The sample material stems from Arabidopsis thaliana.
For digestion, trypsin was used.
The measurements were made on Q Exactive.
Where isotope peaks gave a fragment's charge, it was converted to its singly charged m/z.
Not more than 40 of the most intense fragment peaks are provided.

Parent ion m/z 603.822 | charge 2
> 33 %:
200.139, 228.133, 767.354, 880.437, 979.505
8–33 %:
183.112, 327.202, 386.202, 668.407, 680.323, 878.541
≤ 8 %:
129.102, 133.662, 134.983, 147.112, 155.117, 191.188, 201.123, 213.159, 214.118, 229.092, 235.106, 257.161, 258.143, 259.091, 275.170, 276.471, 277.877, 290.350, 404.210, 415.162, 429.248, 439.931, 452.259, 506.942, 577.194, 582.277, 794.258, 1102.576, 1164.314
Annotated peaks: y1-H2O+ at 129.10, y1+ at 147.11, int(IS-H2O) at 183.11, a2+ at 200.14, int(IS) at 201.12, int(IV) at 213.16, b2+ at 228.13, int(SF) at 235.11, y2-H2O+ at 257.16, y2-NH3+ at 258.14, int(EE) at 259.09, y2+ at 275.17, b3+ at 327.20, y3-H2O+ at 386.20, y3+ at 404.21, y5+ at 680.32, y6+ at 767.35, y7+ at 880.44, y8+ at 979.51
Putative peptide: NIVISFEEQK
Chance of being right: 99%
Modifications: none
Molecular formula: C54H87N13O18
Monoisotopic mass: 1205.6292 Da
Backbone bonds with an ion: 7 of 9
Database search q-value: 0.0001
Order not shown by the fragments: N1-I2, F6-E7